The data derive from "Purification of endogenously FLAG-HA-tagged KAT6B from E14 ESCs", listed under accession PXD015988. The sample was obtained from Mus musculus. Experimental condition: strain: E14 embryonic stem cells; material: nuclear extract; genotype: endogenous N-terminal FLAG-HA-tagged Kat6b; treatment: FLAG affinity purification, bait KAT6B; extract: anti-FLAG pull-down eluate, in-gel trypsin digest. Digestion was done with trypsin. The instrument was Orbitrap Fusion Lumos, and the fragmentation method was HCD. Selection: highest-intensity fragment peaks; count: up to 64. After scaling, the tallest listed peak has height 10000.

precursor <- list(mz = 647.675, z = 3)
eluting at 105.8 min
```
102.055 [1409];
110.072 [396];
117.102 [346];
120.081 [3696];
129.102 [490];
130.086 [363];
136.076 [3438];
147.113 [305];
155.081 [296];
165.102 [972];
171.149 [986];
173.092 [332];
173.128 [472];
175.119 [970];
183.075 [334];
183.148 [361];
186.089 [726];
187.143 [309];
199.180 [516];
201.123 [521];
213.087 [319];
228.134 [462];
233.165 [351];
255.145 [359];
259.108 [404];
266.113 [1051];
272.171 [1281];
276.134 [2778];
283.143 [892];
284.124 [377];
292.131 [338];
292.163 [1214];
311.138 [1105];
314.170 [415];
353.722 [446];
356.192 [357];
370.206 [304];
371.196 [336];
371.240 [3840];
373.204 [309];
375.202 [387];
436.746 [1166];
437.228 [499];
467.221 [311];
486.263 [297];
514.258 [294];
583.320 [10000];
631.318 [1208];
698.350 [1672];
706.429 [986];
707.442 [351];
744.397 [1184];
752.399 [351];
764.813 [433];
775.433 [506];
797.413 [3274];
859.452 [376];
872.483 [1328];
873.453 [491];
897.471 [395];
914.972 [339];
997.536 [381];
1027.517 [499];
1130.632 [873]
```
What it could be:
* FQVGQAIEATVVDPDVPR: 0.99
Modifications: none
Elemental formula: C86H137N23O28
Monoisotopic mass: 1940.0003 Da
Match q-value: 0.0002
From protein: Protein RRP5 homolog (Pdcd11, Q6NS46)
Location: 1208-1225
Taxon: Mus musculus
Observed mass: 1940.003 Da
Stretches of unproven order: G4-A6, T10-V11
Annotated peaks:
102.055 Imm-E
120.081 Imm-F
155.081 AT-H2O internal
173.092 AT internal
173.128 TV-CO internal
175.119 y1
201.123 TV internal
213.087 DP internal
228.134 QV internal
255.145 y2-NH3
259.108 b2-NH3
272.171 y2
276.134 b2
292.163 y5^2
314.170 AIE internal
356.192 VGQA internal
370.206 GQAI internal
371.240 y3
375.202 b3
486.263 y4
583.320 y5
631.318 b6
698.350 y6
744.397 b7
797.413 y7
873.453 b8
897.471 y17^2
997.536 y9
1027.517 b10-H2O